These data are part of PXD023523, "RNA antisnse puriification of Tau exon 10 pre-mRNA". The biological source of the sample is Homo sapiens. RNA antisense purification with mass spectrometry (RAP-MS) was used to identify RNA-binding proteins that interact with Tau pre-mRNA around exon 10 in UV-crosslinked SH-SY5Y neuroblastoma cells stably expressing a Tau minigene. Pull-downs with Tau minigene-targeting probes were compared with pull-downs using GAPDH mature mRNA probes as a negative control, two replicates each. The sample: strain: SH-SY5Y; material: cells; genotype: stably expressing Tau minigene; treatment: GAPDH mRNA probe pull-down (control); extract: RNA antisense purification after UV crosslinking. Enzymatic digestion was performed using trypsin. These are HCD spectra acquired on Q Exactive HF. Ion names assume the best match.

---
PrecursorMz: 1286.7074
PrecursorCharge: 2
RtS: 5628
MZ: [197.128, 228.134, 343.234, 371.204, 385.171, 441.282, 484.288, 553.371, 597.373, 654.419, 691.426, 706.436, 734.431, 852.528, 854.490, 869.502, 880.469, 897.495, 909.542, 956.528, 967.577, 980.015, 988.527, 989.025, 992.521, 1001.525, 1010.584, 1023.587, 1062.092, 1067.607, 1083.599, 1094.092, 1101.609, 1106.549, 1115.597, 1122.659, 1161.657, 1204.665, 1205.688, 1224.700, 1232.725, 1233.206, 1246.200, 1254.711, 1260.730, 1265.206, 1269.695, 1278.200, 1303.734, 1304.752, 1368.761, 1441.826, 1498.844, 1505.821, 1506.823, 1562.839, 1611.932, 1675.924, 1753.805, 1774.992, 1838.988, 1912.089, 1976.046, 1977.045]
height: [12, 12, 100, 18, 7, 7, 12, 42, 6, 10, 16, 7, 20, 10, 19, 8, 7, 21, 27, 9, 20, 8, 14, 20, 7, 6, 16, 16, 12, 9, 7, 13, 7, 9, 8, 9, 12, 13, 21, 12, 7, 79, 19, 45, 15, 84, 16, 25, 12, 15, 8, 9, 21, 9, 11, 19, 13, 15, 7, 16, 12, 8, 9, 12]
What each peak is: y3 at 343.234, y5 at 553.371, y6 at 654.419, y8 at 852.528, y9 at 909.542, y10 at 1023.587, y11 at 1122.659, y12 at 1269.695, y13 at 1368.761, y14 at 1505.821, y15 at 1562.839, y16 at 1675.924, y17 at 1838.988, y18 at 1976.046, y18²⁺ at 988.527, y20²⁺ at 1101.609, b3 at 371.204, b4 at 484.288, b5 at 597.373, b6 at 734.431, b7 at 897.495, b8 at 1010.584, b9 at 1067.607, b10 at 1204.665, b11 at 1303.734, b20²⁺ at 1115.597, y12-CH4SO at 1205.688, y13-CH4SO at 1304.752, y14-CH4SO at 1441.826, y15-CH4SO at 1498.844, y16-CH4SO at 1611.932, y17-CH4SO at 1774.992, y18-CH4SO²⁺ at 956.528, y18-NH3²⁺ at 980.015, b7-NH3 at 880.469, b18-H2O²⁺ at 1001.525, a6 at 706.436, a7 at 869.502, p-CH4SO²⁺ at 1254.711, p-NH3²⁺ at 1278.200, int. PV at 197.128, y18²⁺+i at 989.025, y14+i at 1506.823, y18+i at 1977.045
Matches:
1) AQK[Carbamyl]LLHYLGHVM[Oxidation]VNGPTTPIPVK (confidence 0.80)
2) [Carbamyl]-AQKLLHYLGHVM[Oxidation]VNGPTTPIPVK (confidence 0.10)